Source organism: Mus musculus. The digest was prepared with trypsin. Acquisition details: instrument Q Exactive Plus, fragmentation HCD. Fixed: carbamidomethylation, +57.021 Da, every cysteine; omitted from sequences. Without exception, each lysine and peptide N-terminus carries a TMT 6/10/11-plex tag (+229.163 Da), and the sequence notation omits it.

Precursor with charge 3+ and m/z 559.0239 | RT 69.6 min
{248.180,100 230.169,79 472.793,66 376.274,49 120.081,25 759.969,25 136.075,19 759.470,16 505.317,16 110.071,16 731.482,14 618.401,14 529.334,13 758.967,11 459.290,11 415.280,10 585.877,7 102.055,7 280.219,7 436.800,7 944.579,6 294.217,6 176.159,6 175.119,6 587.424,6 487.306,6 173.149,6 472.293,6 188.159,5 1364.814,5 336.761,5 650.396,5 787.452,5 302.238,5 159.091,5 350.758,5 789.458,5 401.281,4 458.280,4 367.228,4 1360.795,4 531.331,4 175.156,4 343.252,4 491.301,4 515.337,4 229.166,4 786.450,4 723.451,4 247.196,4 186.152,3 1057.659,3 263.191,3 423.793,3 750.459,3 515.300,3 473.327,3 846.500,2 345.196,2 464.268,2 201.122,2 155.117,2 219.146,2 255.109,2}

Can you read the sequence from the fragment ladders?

The precursor, m/z 559.0239 with charge state 3+, has neutral mass 1674.050 Da.

y series, read from the C-terminus, beginning at water plus a proton (19.018):
y1 376.274: +357.256 = K(+229.16)
y2 505.317: +129.043 = E
y3 618.401: +113.084 = L/I
y4 731.482: +113.081 = L/I
From the last y ion up to MH+: 943.58 = residues not identified by this step

b series read N-terminus first; origin at a proton (1.007):
b1 587.424: +586.417 = K(+229.16) with the terminal +229.16
b 944.579: +357.155 = residues not identified by this step
b 1057.659: +113.080 = L/I
Whole peptide (MH+, less water) minus the last b ion: 599.39 = residues not identified by this step

So far the sequence reads K[357.155 Da]LLEK, with masses in place of the unread parts. Any L could be I.

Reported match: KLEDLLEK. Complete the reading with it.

The gap of 357.155 is LED, calculated 357.154.
Calculated mass 1674.054 Da; observed 1674.050 Da.

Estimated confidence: confident
Assignments: y1 = 376.27 | y2 = 505.32 | y3 = 618.40 | y4 = 731.48 | b1 = 587.42 | b1^2+ = 294.22 | b2^2+ = 350.76 | b3^2+ = 415.28 | b4 = 944.58 | b4^2+ = 472.79 | b5 = 1057.66 | b5^2+ = 529.33 | b6^2+ = 585.88 | b7^2+ = 650.40 | y2-H2O = 487.31 | imm. E = 102.06 | intact tag = 230.17